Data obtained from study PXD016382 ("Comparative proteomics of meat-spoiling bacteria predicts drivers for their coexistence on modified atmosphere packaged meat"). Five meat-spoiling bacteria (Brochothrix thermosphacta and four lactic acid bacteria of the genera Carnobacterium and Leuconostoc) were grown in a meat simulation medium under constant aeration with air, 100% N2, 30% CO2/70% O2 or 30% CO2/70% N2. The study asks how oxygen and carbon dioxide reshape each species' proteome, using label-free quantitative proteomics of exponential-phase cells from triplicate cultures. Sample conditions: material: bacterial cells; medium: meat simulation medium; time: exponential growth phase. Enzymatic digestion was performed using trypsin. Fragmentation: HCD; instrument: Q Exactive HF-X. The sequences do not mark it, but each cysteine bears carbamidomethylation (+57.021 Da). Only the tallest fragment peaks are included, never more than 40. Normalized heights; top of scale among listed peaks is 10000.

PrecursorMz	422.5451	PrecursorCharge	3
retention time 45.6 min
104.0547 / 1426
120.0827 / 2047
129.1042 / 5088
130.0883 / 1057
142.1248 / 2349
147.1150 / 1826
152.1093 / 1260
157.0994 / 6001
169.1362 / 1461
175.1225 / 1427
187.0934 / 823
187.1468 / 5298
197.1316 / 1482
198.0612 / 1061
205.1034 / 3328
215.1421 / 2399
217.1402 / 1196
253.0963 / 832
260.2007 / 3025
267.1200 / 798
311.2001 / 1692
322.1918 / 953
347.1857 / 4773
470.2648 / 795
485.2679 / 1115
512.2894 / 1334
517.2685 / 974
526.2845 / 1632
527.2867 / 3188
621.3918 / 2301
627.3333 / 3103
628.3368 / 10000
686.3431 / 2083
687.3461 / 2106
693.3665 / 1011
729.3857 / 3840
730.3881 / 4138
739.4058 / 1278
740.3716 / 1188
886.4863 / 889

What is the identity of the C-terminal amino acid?
Lysine, K.

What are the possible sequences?
- TMM(ox)FNIHDLK (confident)

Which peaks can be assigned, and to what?
104.05,imm(M)
120.08,imm(F)
129.10,y1-H2O+
130.09,y1-NH3+
147.12,y1+
205.10,a2+
260.20,y2+
485.27,y8-CH4SO++
512.29,y4+
517.27,y8++
886.49,y7+

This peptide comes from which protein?
Glycerol kinase (glpK, A0AAW8RBP6, Carnobacterium divergens), residues 189 to 198.

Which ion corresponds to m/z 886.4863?
The peak at m/z 886.4863 belongs to y7+, i.e. the last 7 residues (FNIHDLK), charge 1+.